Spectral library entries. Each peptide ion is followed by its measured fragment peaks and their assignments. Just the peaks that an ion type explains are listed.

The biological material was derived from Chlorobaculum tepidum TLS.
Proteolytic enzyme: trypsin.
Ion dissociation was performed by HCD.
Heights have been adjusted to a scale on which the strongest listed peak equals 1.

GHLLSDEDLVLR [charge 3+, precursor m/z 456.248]
- 183.113|0.029 internal-LS-H2O
- 185.056|0.066 internal-SD-H2O
- 185.165|0.117 internal-LV-CO
- 195.088|0.623 b2
- 199.180|0.042 internal-LL-CO
- 201.123|0.158 internal-LS
- 203.066|0.049 internal-SD
- 213.160|0.101 internal-LV
- 217.082|0.038 internal-DE-CO
- 227.066|0.058 internal-DE-H2O
- 227.175|0.035 internal-LL
- 229.118|0.078 internal-DL
- 245.077|0.074 internal-DE
- 251.150|0.029 internal-HL
- 271.176|0.197 y2-NH3
- 288.203|0.666 y2
- 290.162|0.052 b3-H2O
- 308.172|0.796 b3
- 312.159|0.025 b6++
- 328.188|0.026 internal-DLV
- 332.109|0.023 internal-SDE
- 370.246|0.028 y3-NH3
- 387.271|1.000 y3
- 393.260|0.070 a4
- 421.255|0.195 b4
- 447.135|0.035 internal-SDED
- 490.277|0.083 b5-H2O
- 500.355|0.474 y4
- 508.288|0.073 b5
- 597.372|0.036 y5-H2O
- 605.303|0.055 b6-H2O
- 615.381|0.389 y5
- 623.313|0.235 b6
- 724.357|0.026 a7
- 726.414|0.030 y6-H2O
- 734.341|0.042 b7-H2O
- 744.425|0.045 y6
- 752.355|0.070 b7
- 849.372|0.053 b8-H2O
- 867.382|0.258 b8
- 980.466|0.041 b9
Match probability: 0.99

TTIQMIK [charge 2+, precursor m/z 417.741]
- 185.092|0.281 b2-H2O
- 203.103|0.491 b2
- 242.186|0.078 y2-H2O
- 260.197|0.652 y2
- 298.177|0.142 b3-H2O
- 325.188|0.068 internal-TIQ-H2O
- 343.198|0.526 internal-TIQ
- 373.191|0.973 internal-IQM
- 391.238|0.830 y3
- 426.235|0.063 b4-H2O
- 474.239|0.128 internal-TIQM
- 486.274|0.082 internal-IQMI
- 501.287|0.461 y4-H2O
- 502.271|0.532 y4-NH3
- 519.297|0.637 y4
- 632.382|1.000 y5
- 733.429|0.336 y6
Match probability: 0.99

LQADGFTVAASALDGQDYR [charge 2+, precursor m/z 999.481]
- 200.103|0.086 internal-QA
- 225.123|0.180 b2-NH3
- 242.149|0.301 b2
- 338.182|1.000 y2
- 638.289|0.874 y5
- 716.324|0.111 b7-NH3
- 753.314|0.167 y6
- 1024.468|0.254 y9
- 1095.505|0.236 y10
- 1166.541|0.591 y11
- 1265.612|0.226 y12
- 1266.613|0.302 y12 iso1
- 1366.658|0.262 y13
Match probability: 0.99